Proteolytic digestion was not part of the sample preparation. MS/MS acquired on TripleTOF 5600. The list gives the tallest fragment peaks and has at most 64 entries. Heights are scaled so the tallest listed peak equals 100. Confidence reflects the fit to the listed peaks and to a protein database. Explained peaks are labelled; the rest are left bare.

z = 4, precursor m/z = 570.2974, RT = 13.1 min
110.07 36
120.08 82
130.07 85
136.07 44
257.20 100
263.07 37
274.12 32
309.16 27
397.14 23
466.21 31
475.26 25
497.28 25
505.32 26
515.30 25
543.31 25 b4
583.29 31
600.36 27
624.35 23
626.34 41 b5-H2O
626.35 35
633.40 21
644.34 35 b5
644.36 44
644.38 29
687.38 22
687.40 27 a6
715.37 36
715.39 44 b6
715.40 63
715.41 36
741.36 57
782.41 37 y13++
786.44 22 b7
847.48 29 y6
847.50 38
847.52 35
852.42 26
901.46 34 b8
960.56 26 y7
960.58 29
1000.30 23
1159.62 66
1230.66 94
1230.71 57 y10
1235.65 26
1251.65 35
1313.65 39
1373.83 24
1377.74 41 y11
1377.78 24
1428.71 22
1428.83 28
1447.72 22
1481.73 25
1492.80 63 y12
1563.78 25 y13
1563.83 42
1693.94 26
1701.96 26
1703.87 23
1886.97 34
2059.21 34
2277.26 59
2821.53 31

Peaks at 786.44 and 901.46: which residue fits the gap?
A gap of 115.02 fits aspartate (D), residue mass 115.03.

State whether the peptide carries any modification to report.
Yes, report oxidation on M9.

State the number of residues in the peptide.
A total of 19 residues.

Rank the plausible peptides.
LRSWTAADM[Oxidation]AAQITKRKWE - 0.99

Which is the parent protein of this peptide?
HLA class I histocompatibility antigen, A alpha chain (HLA-A, P04439), residues 154 to 172 (other genes whose proteins hold it: 1).